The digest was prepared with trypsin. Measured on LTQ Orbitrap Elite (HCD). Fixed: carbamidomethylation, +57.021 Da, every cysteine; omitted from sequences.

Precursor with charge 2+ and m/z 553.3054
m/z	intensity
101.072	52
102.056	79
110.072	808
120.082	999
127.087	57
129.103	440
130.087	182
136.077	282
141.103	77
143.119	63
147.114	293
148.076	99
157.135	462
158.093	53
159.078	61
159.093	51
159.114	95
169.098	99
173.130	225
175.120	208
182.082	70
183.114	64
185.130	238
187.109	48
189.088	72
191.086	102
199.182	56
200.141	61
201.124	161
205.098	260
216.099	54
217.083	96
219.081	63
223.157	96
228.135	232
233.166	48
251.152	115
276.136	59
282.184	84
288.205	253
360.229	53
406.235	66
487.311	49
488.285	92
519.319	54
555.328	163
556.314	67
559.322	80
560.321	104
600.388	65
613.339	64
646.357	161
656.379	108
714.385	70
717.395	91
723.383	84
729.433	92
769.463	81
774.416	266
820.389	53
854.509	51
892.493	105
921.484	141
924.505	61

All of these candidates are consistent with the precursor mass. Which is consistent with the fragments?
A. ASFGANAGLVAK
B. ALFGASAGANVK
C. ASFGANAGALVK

Option B. The counts of b and y ions that match are 2 for A, 9 for B and 2 for C.

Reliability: 99%
Peak assignments:
120.082,imm(F)
129.103,y1-H2O
130.087,y1-NH3
147.114,y1
157.135,a2
185.130,b2
216.099,internal GAS
276.136,internal FGA
360.229,y3
488.285,y5
559.322,y6
646.357,y7
717.395,y8
774.416,y9
921.484,y10